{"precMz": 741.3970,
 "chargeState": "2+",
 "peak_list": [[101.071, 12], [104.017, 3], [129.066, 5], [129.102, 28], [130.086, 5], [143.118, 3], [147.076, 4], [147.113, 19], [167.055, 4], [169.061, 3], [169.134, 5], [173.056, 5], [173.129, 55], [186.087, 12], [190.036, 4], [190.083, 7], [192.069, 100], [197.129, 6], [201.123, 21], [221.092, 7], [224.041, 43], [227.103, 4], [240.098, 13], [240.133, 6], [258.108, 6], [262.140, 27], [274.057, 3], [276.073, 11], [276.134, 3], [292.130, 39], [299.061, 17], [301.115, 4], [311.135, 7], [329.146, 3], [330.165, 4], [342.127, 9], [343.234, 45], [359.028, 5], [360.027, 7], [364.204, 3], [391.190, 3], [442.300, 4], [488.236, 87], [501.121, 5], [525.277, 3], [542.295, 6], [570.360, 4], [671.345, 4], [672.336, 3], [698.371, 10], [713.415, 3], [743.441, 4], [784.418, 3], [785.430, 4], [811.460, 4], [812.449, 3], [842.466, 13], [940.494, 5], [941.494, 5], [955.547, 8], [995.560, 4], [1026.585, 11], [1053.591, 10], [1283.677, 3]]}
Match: DGQKLELPIPEDK (high)
Modifications: none | Calculated mass: 1480.7773 Da | Mass error: +1.4 ppm | Share of listed intensity explained: 31% | Cleavages seen: 10 of 12 | Order not fixed by the main ion series: D1-G2, P8-I9
Assignments: 147.113 is y1 | 262.140 is y2 | 391.190 is y3 | 488.236 is y4 | 698.371 is y6 | 811.460 is y7 | 940.494 is y8 | 1053.591 is y9 | 173.056 is b2 | 301.115 is b3 | 542.295 is b5 | 671.345 is b6 | 784.418 is b7 | 129.102 is y1-H2O | 130.086 is y1-NH3 | 525.277 is b5-NH3 | 101.071 is imm Q | 941.494 is y8 isotope

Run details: Sample source (organism): Bacillus subtilis subsp. subtilis str. 168. Recorded for this sample: strain: 168. Enzymatic digestion was performed using trypsin. Tandem mass spectra were obtained on Q Exactive.